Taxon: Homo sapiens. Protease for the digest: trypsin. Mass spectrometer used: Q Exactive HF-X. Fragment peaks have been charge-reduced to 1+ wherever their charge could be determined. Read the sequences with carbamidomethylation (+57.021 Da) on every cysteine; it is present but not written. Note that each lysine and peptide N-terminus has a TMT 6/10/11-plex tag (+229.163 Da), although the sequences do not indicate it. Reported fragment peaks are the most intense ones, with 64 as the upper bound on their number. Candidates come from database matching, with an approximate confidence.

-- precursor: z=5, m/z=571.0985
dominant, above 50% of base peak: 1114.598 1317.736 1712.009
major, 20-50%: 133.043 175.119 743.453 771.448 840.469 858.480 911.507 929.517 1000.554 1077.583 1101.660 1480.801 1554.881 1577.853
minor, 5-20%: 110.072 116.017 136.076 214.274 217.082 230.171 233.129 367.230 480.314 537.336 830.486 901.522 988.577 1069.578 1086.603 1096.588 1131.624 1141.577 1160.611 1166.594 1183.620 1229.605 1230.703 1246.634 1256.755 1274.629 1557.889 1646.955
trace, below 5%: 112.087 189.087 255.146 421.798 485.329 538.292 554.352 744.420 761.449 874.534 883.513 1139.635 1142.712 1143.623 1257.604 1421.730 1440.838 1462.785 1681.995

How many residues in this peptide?
The peptide is 21 residues long.

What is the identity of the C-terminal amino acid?
Arginine, i.e. R.

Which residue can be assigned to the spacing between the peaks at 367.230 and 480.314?
The match is leucine or isoleucine (L/I): gap 113.084, residue mass 113.084.

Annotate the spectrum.
imm. H = 110.07 | imm. R-NH3 = 112.09 | imm. C(cam) = 133.04 | imm. Y = 136.08 | y1 = 175.12 | int SE-CO = 189.09 | int SE = 217.08 | intact tag = 230.17 | b1 = 367.23 | b2 = 480.31 | b3 = 537.34 | a5 = 743.45 | y4-NH3 = 744.42 | y4 = 761.45 | b5 = 771.45 | a6 = 830.49 | b6-H2O = 840.47 | b6 = 858.48 | y5 = 874.53 | a7 = 901.52 | b7-H2O = 911.51 | b7 = 929.52 | y6 = 988.58 | b8 = 1000.55 | a9 = 1086.60 | b9-H2O = 1096.59 | y7 = 1101.66 | b9 = 1114.60 | y8 = 1230.70 | a10 = 1246.63 | b10-NH3 = 1257.60 | b10 = 1274.63 | y9 = 1317.74 | y10-H2O = 1462.79 | y10 = 1480.80 | y11 = 1577.85

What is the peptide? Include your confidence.
HLGPHSAANCPYSEINLNKDR [confident]